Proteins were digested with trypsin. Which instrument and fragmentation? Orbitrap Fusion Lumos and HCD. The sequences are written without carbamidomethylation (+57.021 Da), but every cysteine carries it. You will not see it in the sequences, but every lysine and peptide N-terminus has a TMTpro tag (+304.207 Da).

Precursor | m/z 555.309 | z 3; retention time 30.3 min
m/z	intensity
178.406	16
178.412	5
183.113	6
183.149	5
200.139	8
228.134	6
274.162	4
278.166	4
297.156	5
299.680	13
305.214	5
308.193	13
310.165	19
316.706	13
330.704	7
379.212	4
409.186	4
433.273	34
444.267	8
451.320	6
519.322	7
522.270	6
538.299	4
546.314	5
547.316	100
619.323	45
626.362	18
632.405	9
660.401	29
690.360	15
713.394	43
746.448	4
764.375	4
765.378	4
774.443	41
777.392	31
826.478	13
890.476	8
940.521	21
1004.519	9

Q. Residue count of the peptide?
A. It contains 12 residues.

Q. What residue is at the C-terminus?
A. It is arginine (R).

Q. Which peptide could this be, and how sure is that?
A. QNINLSAPIM[+15.9949]SR (very high, 99%)

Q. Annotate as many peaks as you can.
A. 200.139: internal-NI-CO, 228.134: internal-NI, 278.166: y5-CH4SO²⁺, 305.214: whole tag, 310.165: y5²⁺, 409.186: y3, 433.273: b1, 519.322: a2, 522.270: y4, 547.316: b2, 619.323: y5, 626.362: y6-CH4SO, 632.405: a3, 660.401: b3, 690.360: y6, 713.394: y7-CH4SO, 746.448: a4, 774.443: b4, 777.392: y7, 826.478: y8-CH4SO, 890.476: y8, 940.521: y9-CH4SO, 1004.519: y9

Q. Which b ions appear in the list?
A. b1, b2, b3 and b4.